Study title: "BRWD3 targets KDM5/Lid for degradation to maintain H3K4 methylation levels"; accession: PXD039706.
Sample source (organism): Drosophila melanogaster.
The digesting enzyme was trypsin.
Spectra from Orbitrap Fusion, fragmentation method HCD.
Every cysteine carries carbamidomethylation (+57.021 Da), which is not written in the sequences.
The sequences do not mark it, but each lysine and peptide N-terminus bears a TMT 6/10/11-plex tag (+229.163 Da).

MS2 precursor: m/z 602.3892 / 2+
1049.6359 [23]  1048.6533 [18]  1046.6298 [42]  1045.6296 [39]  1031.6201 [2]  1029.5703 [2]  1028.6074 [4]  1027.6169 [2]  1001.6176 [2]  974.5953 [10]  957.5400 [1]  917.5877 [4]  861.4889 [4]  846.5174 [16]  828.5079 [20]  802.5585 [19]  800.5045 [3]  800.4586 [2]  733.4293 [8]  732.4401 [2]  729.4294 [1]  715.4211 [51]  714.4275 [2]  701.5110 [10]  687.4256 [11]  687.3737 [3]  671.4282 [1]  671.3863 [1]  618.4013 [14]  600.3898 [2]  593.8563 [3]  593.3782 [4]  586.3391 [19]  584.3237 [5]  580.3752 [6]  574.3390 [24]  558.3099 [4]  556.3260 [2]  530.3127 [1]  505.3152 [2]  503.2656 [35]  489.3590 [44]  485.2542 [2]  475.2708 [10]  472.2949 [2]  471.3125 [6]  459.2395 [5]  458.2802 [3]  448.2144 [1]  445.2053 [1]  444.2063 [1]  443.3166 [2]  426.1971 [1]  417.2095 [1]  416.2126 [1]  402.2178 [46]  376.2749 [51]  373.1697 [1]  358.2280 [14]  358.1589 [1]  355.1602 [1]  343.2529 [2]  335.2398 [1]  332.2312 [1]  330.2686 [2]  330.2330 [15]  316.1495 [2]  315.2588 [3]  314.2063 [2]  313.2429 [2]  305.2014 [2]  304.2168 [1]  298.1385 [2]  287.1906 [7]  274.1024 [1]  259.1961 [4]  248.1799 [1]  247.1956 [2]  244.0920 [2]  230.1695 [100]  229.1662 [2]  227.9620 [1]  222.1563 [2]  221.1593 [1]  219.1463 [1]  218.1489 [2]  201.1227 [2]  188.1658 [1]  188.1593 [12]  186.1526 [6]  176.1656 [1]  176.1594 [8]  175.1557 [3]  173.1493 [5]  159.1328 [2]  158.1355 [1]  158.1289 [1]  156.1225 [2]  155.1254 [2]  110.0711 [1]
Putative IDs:
1) GDTVILK - medium
Precursor neutral mass: 1202.764 Da
Interpreted peaks: intact tag = 230.1695, y1 = 376.2749, b5 = 715.4211, b2 = 402.2178, y2 = 489.3590, b3 = 503.2656, b6 = 828.5079, y5 = 802.5585, a5 = 687.4256, y4 = 701.5110, a3 = 475.2708, b1 = 287.1906, b4-H2O = 584.3237, prec-H2O++ = 593.3782, y6 = 917.5877, a1 = 259.1961, a6 = 800.5045, b3-H2O = 485.2542, int. DTV-H2O = 298.1385, int. TVI = 314.2063, int. DTV = 316.1495